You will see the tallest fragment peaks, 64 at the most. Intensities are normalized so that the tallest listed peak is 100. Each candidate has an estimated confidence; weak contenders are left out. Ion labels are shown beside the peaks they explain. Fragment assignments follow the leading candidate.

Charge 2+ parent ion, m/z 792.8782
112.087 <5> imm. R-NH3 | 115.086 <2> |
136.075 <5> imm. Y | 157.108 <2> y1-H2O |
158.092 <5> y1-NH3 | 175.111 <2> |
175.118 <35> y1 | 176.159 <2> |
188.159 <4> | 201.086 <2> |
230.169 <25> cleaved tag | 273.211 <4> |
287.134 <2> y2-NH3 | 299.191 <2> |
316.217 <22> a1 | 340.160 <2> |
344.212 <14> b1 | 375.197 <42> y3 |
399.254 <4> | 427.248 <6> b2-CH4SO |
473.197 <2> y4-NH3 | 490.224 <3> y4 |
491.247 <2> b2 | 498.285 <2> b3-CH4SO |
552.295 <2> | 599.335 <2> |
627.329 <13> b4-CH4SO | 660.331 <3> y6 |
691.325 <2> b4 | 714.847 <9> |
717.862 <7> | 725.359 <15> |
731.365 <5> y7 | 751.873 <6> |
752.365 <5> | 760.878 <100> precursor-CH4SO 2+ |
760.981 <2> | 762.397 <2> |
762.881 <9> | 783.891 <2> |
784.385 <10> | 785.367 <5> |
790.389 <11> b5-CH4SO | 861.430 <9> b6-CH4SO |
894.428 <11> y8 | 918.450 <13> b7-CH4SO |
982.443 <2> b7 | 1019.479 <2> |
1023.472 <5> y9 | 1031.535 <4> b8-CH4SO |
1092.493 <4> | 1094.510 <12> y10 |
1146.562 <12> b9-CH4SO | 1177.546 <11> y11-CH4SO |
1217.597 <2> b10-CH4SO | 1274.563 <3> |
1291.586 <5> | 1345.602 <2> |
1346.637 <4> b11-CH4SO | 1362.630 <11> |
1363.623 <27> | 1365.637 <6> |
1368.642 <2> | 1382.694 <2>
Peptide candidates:
1) [+229.1629]-NM[+15.9949]AEYAGIDAER [high]
Mods: a TMT 6/10/11-plex tag on the N-terminus and oxidation on M2
Monoisotopic mass: 1583.7453 Da
Precursor mass error: -2.2 ppm
Source protein: Paladin (CHLRE_01g054800v5, A0A2K3E8A8)
Protein positions: 533-544
Taxon: Chlamydomonas reinhardtii
Stretches of unproven order: A10-E11

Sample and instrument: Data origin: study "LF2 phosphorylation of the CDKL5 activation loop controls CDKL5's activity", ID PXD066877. Source species: Chlamydomonas reinhardtii. Recorded for this sample: method: TMT 6-plex, Q Exactive Plus. Digestion: trypsin. Precursors were fragmented using HCD.